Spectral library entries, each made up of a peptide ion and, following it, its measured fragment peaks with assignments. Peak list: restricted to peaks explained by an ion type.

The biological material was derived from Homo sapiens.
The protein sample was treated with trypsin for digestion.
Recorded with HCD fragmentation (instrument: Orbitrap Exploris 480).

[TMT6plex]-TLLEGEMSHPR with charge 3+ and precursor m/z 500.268
110.071/83% imm H
175.119/42% y1
230.171/100% cleaved tag
255.145/11% y2-NH3
272.173/28% y2
331.217/23% b1
444.303/63% b2
496.264/33% y4
557.386/38% b3
627.300/12% y5
686.432/12% b4
743.447/16% b5
813.370/26% y7
872.496/21% b6
Certainty: secure, 99%

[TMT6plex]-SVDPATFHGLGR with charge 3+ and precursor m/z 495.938
110.071/52% imm H
120.081/32% imm F
158.093/2% y1-NH3
169.097/4% int(PA)
171.112/2% int(GL)
175.119/10% y1
195.088/3% int(HG)
215.115/4% y2-NH3
230.170/34% cleaved tag
232.140/3% y2
270.156/22% y5++
285.134/5% int(FH)
317.201/7% b1
343.692/2% y6++
345.225/2% y3
385.220/2% y4-NH3
388.277/4% a2
402.245/39% y4
416.269/9% b2
522.275/5% y5-NH3
531.297/100% b3
539.304/29% y5
628.354/6% b4
671.389/5% a5
686.370/16% y6
699.384/13% b5
772.443/4% a6
782.417/11% b6-H2O
787.414/17% y7
800.435/9% b6
858.451/6% y8
929.504/3% b7-H2O
Certainty: secure, 99%

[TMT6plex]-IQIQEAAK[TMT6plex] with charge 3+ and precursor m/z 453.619
115.087/2% int(AA-CO)
143.081/2% int(AA)
224.159/2% y2++
230.112/1% int(QE-CO)
230.170/26% cleaved tag
240.098/1% int(QE-H2O)
242.150/2% int(QI)
258.108/3% int(QE)
315.260/7% a1
343.254/23% b1
376.276/49% y1
379.225/2% y5-H2O++
443.317/6% a2
447.312/44% y2
471.312/100% b2
518.350/29% y3
556.400/11% a3
567.371/3% b3-NH3
584.397/30% b3
629.384/5% y4-H2O
647.393/22% y4
684.462/2% a4
712.453/13% b4
758.423/6% y5-NH3
775.447/2% y5
824.468/1% b5-NH3
841.495/6% b5
Certainty: secure, 99%

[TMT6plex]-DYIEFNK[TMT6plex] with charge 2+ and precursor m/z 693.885
120.080/6% imm F
136.075/6% imm Y
230.170/100% cleaved tag
345.197/37% b1
376.277/29% y1
480.266/14% a2
490.320/16% y2
508.259/45% b2
593.350/12% a3
621.344/17% b3
637.390/22% y3
685.379/7% precursor-NH3++
722.391/11% a4
748.425/6% y4-H2O
750.384/43% b4
766.431/18% y4
879.511/6% y5
897.456/14% b5
1011.509/9% b6
1042.583/12% y6
Certainty: secure, 99%